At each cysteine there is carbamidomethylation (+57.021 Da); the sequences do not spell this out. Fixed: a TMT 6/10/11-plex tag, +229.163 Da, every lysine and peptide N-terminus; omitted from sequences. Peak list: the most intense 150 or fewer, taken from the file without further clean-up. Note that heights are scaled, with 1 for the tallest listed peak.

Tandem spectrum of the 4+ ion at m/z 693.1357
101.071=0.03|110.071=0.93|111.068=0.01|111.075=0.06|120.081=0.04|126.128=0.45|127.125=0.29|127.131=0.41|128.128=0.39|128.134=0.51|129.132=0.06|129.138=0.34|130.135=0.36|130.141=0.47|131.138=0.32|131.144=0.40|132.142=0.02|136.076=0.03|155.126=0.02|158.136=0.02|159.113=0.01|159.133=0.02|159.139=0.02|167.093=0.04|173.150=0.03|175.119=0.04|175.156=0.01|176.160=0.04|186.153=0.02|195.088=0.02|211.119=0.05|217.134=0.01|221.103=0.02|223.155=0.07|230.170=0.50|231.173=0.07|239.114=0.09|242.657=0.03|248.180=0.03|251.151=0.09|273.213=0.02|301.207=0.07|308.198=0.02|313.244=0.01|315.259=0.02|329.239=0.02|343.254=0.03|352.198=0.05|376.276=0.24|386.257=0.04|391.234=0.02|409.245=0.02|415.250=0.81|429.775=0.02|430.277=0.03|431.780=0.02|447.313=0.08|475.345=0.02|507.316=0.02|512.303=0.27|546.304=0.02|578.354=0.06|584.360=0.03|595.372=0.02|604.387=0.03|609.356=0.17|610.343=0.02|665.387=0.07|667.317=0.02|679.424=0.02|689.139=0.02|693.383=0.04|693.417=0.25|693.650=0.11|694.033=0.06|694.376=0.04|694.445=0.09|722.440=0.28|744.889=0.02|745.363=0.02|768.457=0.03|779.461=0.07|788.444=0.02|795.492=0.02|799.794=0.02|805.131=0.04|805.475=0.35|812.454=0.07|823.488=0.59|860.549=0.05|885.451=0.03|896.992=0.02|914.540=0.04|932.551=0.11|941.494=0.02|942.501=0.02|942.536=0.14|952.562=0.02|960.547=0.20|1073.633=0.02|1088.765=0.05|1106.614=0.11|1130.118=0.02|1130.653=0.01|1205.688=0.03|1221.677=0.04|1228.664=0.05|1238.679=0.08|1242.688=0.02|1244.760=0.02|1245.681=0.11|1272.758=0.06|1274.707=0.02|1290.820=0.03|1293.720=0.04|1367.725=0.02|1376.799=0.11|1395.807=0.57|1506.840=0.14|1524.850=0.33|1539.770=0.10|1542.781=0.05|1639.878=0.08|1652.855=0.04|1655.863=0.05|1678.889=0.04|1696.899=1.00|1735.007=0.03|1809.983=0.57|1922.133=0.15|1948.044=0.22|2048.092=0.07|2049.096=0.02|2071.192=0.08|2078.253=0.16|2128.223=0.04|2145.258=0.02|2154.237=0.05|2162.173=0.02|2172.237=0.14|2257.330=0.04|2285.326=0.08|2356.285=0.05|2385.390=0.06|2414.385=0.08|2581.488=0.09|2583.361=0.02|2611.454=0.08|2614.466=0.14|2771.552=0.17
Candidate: ANPPITHLGDEPKEFSMAK [firm]
PTMs: only the fixed ones; Molecular formula: C116[13C]12H204N27[15N]3O35S; Theoretical neutral mass: 2768.5140 Da; Bond coverage: 17 of 18; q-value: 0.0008
Peaks accounted for: 1696.899 y11, 110.071 immonium H, 415.250 b2, 823.488 b6, 1809.983 y12, 1395.807 y8, 128.134 reporter ion, 230.170 tag ion, 130.141 reporter ion, 126.128 reporter ion, 127.131 reporter ion, 131.144 reporter ion, 128.128 reporter ion, 130.135 reporter ion, 805.475 b6-H2O, 129.138 reporter ion, 1524.850 y9, 131.138 reporter ion, 127.125 reporter ion, 722.440 b5, 512.303 b3, 376.276 y1, 960.547 b7, 609.356 b4, 1506.840 y9-H2O, 942.536 b7-H2O, 1245.681 b10, 932.551 a7, 239.114 internal TH, 694.445 a5, 251.151 internal HL, 1639.878 y10, 447.313 y2, 812.454 y5, 231.173 tag ion iso1, 223.155 internal HL-CO, 2048.092 y14, 665.387 y4, 301.207 b1, 129.132 reporter ion, 111.075 immonium H iso1, 578.354 y3, 352.198 internal ITH, 211.119 internal TH-CO, 1228.664 b10-NH3, 120.081 immonium F, 1678.889 y11-H2O, 584.360 internal EPK, 273.213 a1, 942.501 y6 iso1, 795.492 a6, 409.245 internal PPIT, 941.494 y6, 308.198 internal PPI, 132.142 reporter ion iso1, 221.103 internal TH-H2O, 610.343 b13+++, 1073.633 b8, 2049.096 y14 iso1, 546.304 internal PPITH, 1130.653 b9

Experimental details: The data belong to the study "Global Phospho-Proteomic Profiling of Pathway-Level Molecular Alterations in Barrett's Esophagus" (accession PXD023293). Material from Homo sapiens was analysed. The digestion used trypsin. Mass spectrometer: Q Exactive HF-X. Fragment peaks have been charge-reduced to 1+ wherever their charge could be determined.